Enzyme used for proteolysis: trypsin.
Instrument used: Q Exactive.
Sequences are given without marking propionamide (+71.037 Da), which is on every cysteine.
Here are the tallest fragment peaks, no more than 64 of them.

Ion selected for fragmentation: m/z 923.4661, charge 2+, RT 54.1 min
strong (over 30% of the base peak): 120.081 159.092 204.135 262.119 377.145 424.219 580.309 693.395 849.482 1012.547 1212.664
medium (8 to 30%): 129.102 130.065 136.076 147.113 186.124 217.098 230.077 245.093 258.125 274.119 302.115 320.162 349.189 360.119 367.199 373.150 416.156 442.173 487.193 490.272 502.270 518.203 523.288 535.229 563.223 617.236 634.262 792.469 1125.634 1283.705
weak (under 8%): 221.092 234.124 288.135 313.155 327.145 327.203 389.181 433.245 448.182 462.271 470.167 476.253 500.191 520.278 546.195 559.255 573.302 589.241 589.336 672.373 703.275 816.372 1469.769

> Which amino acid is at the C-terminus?
Lysine [K].

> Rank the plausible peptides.
FNDWASIYGVIGVGYGK (99%)

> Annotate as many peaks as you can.
377.145 b(3) | 580.309 y(6) | 120.081 imm. F | 424.219 y(4) | 1012.547 y(10) | 693.395 y(7) | 849.482 y(9) | 204.135 y(2) | 1212.664 y(12) | 262.119 b(2) | 159.092 imm. W | 1283.705 y(13) | 523.288 y(5) | 367.199 y(3) | 535.229 a(4) | 302.115 internal DW | 1125.634 y(11) | 634.262 b(5) | 416.156 internal NDW | 360.119 b(3)-NH3 | 487.193 internal NDWA | 230.077 internal ND | 245.093 b(2)-NH3 | 129.102 y(1)-H2O | 373.150 internal DWA | 792.469 y(8) | 274.119 internal DW-CO | 186.124 y(2)-H2O | 136.076 imm. Y | 563.223 b(4) | 147.113 y(1) | 258.125 internal WA | 320.162 internal YGV | 349.189 y(3)-H2O | 617.236 b(5)-NH3 | 546.195 b(4)-NH3 | 327.203 internal GVIG | 816.372 b(7)-H2O | 1469.769 y(14) | 234.124 a(2) | 433.245 internal IYGV | 221.092 internal YG